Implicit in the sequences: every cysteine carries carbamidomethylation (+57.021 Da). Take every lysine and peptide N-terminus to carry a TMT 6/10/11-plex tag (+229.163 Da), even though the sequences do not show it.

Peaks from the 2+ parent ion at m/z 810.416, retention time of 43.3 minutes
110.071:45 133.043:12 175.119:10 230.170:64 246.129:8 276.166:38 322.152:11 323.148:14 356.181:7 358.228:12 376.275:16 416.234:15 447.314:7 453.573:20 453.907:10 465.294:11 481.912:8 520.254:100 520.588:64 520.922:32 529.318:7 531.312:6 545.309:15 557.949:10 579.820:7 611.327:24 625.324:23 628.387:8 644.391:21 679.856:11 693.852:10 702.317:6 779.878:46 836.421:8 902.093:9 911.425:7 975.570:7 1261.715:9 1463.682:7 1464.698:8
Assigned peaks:
mz,ion
175.119,y1
276.166,y2
416.234,b2
529.318,b3
628.387,b4
230.170,tag ion
Likeliest peptide: ADIVENQVMDTR
How sure: good
Calculated monoisotopic mass: 1618.8188 Da
Bond coverage: 5 of 11
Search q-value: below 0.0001
Taxon: Mus musculus
Residues the ladder does not order: A1-D2, E5-D10

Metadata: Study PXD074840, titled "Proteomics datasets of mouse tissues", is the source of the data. Species sampled: Mus musculus. Sample conditions: strain: C57BL/6N; sex: male and female mixed in TMT set. The enzyme used for digestion was trypsin. Instrument = Orbitrap Exploris 240; fragmentation = HCD.